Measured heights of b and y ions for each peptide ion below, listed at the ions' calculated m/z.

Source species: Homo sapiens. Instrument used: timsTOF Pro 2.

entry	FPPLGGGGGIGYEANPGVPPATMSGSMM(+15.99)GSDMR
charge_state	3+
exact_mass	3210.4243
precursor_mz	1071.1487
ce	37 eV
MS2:
306.159 <34> y2, 455.265 <22> b4, 565.240 <9> y5, 603.225 <20> y11(2+), 653.748 <25> y12(2+),
786.320 <100> y15(2+), 835.854 <28> y16(2+), 843.316 <18> y7, 853.457 <15> b10, 910.478 <39> b11,
912.891 <22> y18(2+), 930.348 <25> y8, 1073.542 <33> b12, 1074.401 <20> y10, 1205.442 <4> y11,
1306.490 <4> y12, 1387.664 <25> b15, 1474.579 <17> y14, 1571.632 <5> y15, 1640.807 <10> b18
$$$$

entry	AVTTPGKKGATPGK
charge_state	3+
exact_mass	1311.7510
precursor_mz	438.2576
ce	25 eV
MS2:
204.134 <22> y2, 272.160 <26> b3, 301.187 <20> y3, 373.208 <14> b4, 393.745 <26> y8(2+),
422.256 <27> y9(2+), 470.782 <81> y10(2+), 521.306 <40> y11(2+), 530.293 <28> y6, 555.319 <9> b12(2+),
571.830 <100> y12(2+), 583.830 <22> b13(2+), 621.364 <23> y13(2+), 658.388 <20> y7, 786.483 <24> y8,
843.505 <14> y9, 940.557 <22> y10, 1041.605 <10> y11
$$$$

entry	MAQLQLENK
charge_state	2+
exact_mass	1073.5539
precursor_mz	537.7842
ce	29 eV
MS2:
331.143 <34> b3, 390.198 <24> y3, 444.228 <50> b4, 503.282 <67> y4, 572.286 <28> b5,
631.341 <85> y5, 685.370 <45> b6, 744.425 <100> y6, 814.413 <33> b7, 872.484 <20> y7,
943.521 <34> y8
$$$$

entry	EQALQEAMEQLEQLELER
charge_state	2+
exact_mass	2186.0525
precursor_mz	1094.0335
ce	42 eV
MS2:
417.246 <65> y3, 442.230 <53> b4, 546.288 <100> y4, 570.288 <59> b5, 659.372 <46> y5,
699.331 <74> b6, 770.368 <60> b7, 787.431 <25> y6, 901.408 <45> b8, 916.473 <40> y7,
1029.557 <75> y8, 1030.451 <11> b9, 1157.616 <10> y9, 1158.510 <10> b10, 1271.594 <24> b11,
1286.659 <22> y10, 1400.636 <52> b12, 1641.779 <34> b14
$$$$

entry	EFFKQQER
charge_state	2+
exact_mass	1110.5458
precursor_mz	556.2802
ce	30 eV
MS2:
277.118 <39> b2, 304.162 <36> y2, 432.220 <44> y3, 560.279 <42> y4, 680.340 <34> b5,
688.374 <100> y5, 835.442 <54> y6, 937.441 <23> b7, 982.510 <13> y7
$$$$

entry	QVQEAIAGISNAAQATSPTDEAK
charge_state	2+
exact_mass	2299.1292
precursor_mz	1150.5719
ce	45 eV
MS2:
347.193 <44> y3, 356.193 <49> b3, 462.219 <43> y4, 485.235 <30> b4, 556.273 <100> b5,
563.267 <52> y5, 660.320 <60> y6, 669.357 <72> b6, 740.394 <53> b7, 747.352 <63> y7,
797.415 <26> b8, 848.400 <56> y8, 910.499 <8> b9, 919.437 <47> y9, 997.531 <6> b10,
1047.495 <62> y10, 1118.532 <8> y11, 1182.611 <21> b12, 1189.570 <20> y12, 1253.648 <6> b13,
1303.612 <25> y13, 1381.707 <17> b14, 1390.645 <31> y14, 1452.744 <6> b15, 1503.729 <34> y15,
1553.792 <35> b16, 1631.787 <21> y17
$$$$

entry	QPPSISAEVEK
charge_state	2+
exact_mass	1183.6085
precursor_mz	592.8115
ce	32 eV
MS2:
504.266 <44> y4, 575.304 <60> y5, 662.336 <42> y6, 775.420 <49> y7, 862.452 <72> y8,
959.504 <100> y9
$$$$

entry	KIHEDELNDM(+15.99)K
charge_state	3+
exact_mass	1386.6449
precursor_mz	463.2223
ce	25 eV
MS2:
262.113 <29> y4(2+), 376.682 <33> b6(2+), 383.176 <33> y6(2+), 409.175 <40> y3, 505.211 <26> y8(2+),
523.218 <21> y4, 636.302 <16> y5, 752.357 <100> b6, 765.345 <21> y6, 865.441 <89> b7
$$$$